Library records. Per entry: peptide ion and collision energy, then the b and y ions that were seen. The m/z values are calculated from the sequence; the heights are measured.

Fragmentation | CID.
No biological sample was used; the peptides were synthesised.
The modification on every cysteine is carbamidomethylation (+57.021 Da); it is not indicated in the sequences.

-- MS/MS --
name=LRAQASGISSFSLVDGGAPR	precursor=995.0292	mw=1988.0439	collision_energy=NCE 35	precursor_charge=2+
idx  mass/charge  Relative intensity  ion
1  341.23  1  b3
2  400.23  1  y4
3  457.25  81  y5
4  469.29  1  b4
5  486.27  1  b10^2+
6  509.77  2  y10^2+
7  540.33  2  b5
8  553.29  1  y11^2+
9  572.28  5  y6
10  603.32  2  b12^2+
11  627.36  3  b6
12  653.34  1  y13^2+
13  671.35  3  y7
14  681.85  1  y14^2+
15  684.38  3  b7
16  709.39  2  b14^2+
17  725.37  1  y15^2+
18  766.91  3  b15^2+
19  784.43  3  y8
20  795.42  5  b16^2+
21  797.46  6  b8
22  824.92  1  y17^2+
23  859.45  3  b18^2+
24  860.44  3  y18^2+
25  871.46  5  y9
26  884.49  2  b9
27  907.97  2  b19^2+
28  938.49  2  y19^2+
29  971.53  5  b10
30  1018.53  3  y10
31  1105.56  5  y11
32  1118.60  1  b11
33  1192.60  11  y12
34  1205.63  2  b12
35  1305.68  2  y13
36  1318.71  4  b13
37  1362.70  10  y14
38  1417.78  9  b14
39  1449.73  3  y15
40  1520.77  4  y16
41  1532.81  100  b15
42  1589.83  7  b16
43  1646.85  1  b17
44  1648.83  2  y17
45  1717.89  8  b18
46  1719.87  5  y18
47  1814.94  3  b19

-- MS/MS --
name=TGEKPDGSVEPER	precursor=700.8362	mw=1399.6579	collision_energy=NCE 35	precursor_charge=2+
idx  mass/charge  Relative intensity  ion
1  288.12  3  b3
2  401.21  13  y3
3  416.21  3  b4
4  493.23  1  y9^2+
5  513.27  1  b5
6  530.26  3  y4
7  549.26  1  b11^2+
8  557.28  13  y10^2+
9  613.78  1  b12^2+
10  621.80  2  y11^2+
11  628.29  12  b6
12  629.33  4  y5
13  650.31  2  y12^2+
14  685.32  1  b7
15  716.36  1  y6
16  772.35  1  b8
17  773.38  22  y7
18  871.42  3  b9
19  888.41  3  y8
20  985.46  100  y9
21  1000.46  12  b10
22  1097.51  1  b11
23  1113.55  1  y10
24  1226.55  3  b12
25  1242.60  1  y11

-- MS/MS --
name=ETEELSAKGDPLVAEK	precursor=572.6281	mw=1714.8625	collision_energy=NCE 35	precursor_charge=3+
idx  mass/charge  Relative intensity  ion
1  174.10  1  y3^2+
2  231.10  1  b2
3  276.16  1  y2
4  280.18  1  y5^2+
5  328.70  24  y6^2+
6  347.19  2  y3
7  360.14  1  b3
8  386.22  2  y7^2+
9  414.73  1  y8^2+
10  446.26  4  y4
11  473.23  1  b9^2+
12  478.77  6  y9^2+
13  489.18  1  b4
14  514.29  16  y10^2+
15  530.74  1  b10^2+
16  557.81  100  y11^2+
17  559.34  4  y5
18  579.27  1  b11^2+
19  602.27  1  b5
20  614.35  45  y12^2+
21  656.40  22  y6
22  678.87  21  y13^2+
23  685.35  1  b13^2+
24  689.30  1  b6
25  743.39  13  y14^2+
26  760.34  1  b7
27  771.42  1  y7
28  793.92  1  y15^2+
29  828.45  8  y8
30  888.43  1  b8
31  945.45  1  b9
32  1060.48  1  b10

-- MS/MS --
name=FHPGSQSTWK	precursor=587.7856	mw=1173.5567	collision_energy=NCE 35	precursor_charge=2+
idx  mass/charge  Relative intensity  ion
1  263.62  1  b5^2+
2  285.13  50  b2
3  333.19  1  y2
4  368.68  1  y6^2+
5  371.17  1  b7^2+
6  382.19  1  b3
7  434.24  1  y3
8  439.21  1  b4
9  445.72  2  y8^2+
10  514.25  2  y9^2+
11  521.27  1  y4
12  526.24  1  b5
13  649.33  1  y5
14  654.30  1  b6
15  736.36  1  y6
16  741.33  1  b7
17  793.38  1  y7
18  842.38  1  b8
19  890.44  100  y8
20  1027.50  1  y9
21  1028.46  1  b9

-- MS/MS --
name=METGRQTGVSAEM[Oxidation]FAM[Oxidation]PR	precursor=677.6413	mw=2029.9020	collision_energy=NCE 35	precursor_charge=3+
idx  mass/charge  Relative intensity  ion
1  210.11  1  y3^2+
2  261.09  1  b2
3  272.17  30  y2
4  288.13  1  b5^2+
5  319.16  1  y5^2+
6  352.16  1  b6^2+
7  362.14  1  b3
8  392.68  4  y6^2+
9  419.16  23  b4
10  419.21  23  y3
11  431.20  1  b8^2+
12  457.20  5  y7^2+
13  480.73  4  b9^2+
14  490.24  17  y4
15  492.72  8  y8^2+
16  524.25  4  b10^2+
17  536.23  9  y9^2+
18  559.77  6  b11^2+
19  575.26  3  b5
20  614.28  6  y11^2+
21  624.29  16  b12^2+
22  637.31  19  y5
23  697.81  13  b13^2+
24  703.32  2  b6
25  771.34  22  b14^2+
26  784.35  19  y6
27  804.37  4  b7
28  806.86  31  b15^2+
29  806.88  31  y14^2+
30  835.39  6  y15^2+
31  861.39  3  b8
32  880.38  100  b16^2+
33  885.92  9  y16^2+
34  913.39  13  y7
35  928.90  3  b17^2+
36  950.44  4  y17^2+
37  960.46  13  b9
38  984.43  4  y8
39  1047.49  4  b10
40  1071.46  7  y9
41  1118.53  3  b11
42  1170.53  1  y10
43  1227.55  1  y11
44  1247.57  1  b12
45  1394.60  1  b13
46  1541.67  1  b14
47  1612.71  1  b15
48  1612.76  1  y14